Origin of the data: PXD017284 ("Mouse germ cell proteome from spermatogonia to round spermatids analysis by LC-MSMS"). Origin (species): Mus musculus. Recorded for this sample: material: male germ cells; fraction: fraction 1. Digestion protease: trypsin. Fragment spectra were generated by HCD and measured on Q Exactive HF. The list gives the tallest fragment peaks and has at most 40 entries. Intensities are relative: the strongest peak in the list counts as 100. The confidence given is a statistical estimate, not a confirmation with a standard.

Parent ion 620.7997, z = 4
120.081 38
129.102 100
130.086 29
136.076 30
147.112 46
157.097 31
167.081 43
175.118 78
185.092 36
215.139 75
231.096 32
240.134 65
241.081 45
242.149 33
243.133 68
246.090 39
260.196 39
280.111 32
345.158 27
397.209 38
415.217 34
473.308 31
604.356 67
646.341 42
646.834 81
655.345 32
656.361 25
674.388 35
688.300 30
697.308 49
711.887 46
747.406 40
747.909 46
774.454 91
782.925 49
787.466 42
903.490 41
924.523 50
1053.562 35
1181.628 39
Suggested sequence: EKEKPSYDTEADPSEGLMNVLK (0.90)
Calculated mass: 2479.1788 Da; Cleavages seen: 6 of 21; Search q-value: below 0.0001; Order taken from the database: E1-D12, P13-S14, G16-M18, N19-V20
Identified fragments: 129.102 is y1-H2O+ | 130.086 is y1-NH3+ | 136.076 is immonium Y | 147.112 is y1+ | 185.092 is b3-H2O++ | 240.134 is b2-H2O+ | 260.196 is y2+ | 345.158 is int. MNV | 473.308 is y4+ | 688.300 is b12-H2O++ | 697.308 is b12++ | 774.454 is y7+ | 903.490 is y8+